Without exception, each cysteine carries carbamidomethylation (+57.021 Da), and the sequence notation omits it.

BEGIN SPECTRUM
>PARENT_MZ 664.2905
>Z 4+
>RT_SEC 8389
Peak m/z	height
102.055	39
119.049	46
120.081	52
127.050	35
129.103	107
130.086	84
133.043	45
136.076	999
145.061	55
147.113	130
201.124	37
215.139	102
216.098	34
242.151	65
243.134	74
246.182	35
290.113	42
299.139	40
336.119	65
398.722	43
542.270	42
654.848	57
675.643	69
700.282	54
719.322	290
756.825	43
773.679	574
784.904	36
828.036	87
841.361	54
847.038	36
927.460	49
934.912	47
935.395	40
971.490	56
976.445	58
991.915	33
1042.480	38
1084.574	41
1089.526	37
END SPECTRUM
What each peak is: 129.10: y1-H2O; 130.09: y1-NH3; 133.04: imm. C(cam); 136.08: imm. Y; 145.06: a2; 147.11: y1; 215.14: internal-LT; 216.10: internal-TN; 246.18: y2; 336.12: b3; 675.64: y16^3; 719.32: y17^3; 773.68: y18^3; 828.04: y19^3; 847.04: y20^3; 934.91: y15^2
Proposed peptide: DGYYMRPCVLTNCRDDMTCVK (99%)
PTMs: only the fixed ones | Calculated monoisotopic mass: 2653.1216 Da | Protein: 4-trimethylaminobutyraldehyde dehydrogenase (ALDH9A1, P49189) | Protein's organism: Homo sapiens

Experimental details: The analysed material came from Homo sapiens. Conditions of this sample: material: cell line; strain: IOSE7576. Protein cleavage by trypsin. Fragmentation technique: HCD.